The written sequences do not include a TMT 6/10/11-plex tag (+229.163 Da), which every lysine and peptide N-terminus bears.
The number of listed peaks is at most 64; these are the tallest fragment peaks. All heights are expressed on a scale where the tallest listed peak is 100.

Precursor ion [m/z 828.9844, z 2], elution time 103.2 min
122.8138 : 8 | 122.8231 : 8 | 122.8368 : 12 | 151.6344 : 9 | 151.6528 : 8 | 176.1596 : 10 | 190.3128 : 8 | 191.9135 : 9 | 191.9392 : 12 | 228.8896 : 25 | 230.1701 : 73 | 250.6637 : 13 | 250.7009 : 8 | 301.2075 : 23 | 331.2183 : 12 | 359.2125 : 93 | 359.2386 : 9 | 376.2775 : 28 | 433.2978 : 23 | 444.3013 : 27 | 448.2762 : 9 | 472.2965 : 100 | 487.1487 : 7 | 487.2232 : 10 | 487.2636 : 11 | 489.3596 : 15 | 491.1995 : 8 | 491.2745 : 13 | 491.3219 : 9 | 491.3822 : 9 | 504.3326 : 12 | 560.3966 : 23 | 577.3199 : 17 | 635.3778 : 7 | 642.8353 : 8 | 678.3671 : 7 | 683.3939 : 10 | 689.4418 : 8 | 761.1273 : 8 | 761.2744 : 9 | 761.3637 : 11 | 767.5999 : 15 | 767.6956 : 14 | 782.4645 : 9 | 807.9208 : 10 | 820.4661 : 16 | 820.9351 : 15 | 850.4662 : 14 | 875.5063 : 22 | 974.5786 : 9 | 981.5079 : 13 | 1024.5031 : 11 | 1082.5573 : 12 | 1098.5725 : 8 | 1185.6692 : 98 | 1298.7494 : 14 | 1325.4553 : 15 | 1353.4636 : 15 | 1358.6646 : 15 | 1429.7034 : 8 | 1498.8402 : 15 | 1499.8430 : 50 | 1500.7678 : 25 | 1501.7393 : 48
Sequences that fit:
1. EIPNVGEEALK | 99%
Mods: only the fixed ones; Molecular formula: C68[13C]8H127N15[15N]2O23; Monoisotopic mass: 1655.9500 Da; Explained intensity: 46%; Bonds covered: 8 of 10; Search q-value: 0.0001; Taxon: Lacticaseibacillus rhamnosus; Residues whose order the peaks leave open: P3-N4, G6-E7
Annotation: 376.2775 = y1; 489.3596 = y2; 560.3966 = y3; 689.4418 = y4; 875.5063 = y6; 974.5786 = y7; 1185.6692 = y9; 1298.7494 = y10; 359.2125 = b1; 472.2965 = b2; 683.3939 = b4; 782.4645 = b5; 331.2183 = a1; 444.3013 = a2; 820.4661 = prec-NH3++; 230.1701 = cleaved tag
Further peaks fit a co-eluting peptide: AFETMTNMAGK/2 at m/z 829.94, with 433.2978 = y2; 448.2762 = b2; 504.3326 = y3; 577.3199 = b3; 635.3778 = y4; 678.3671 = b4; 850.4662 = y6; 981.5079 = y7; 1024.5031 = b7; 1082.5573 = y8; 1358.6646 = y10

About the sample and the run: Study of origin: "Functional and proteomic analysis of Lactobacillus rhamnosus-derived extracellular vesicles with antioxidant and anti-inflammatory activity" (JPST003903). Taxonomy: Lacticaseibacillus rhamnosus. Sample conditions: strain: BS-Pro-8 (KCTC 15876BP); material: bacterial vesicles (extracellular vesicles and cell-derived vesicles, pooled); method: TMT 6-plex, nano-LC C18, Orbitrap Exploris 480; tmt channels: extracellular vesicles and cell-derived vesicles. For digestion, trypsin was used. Precursors were fragmented using HCD.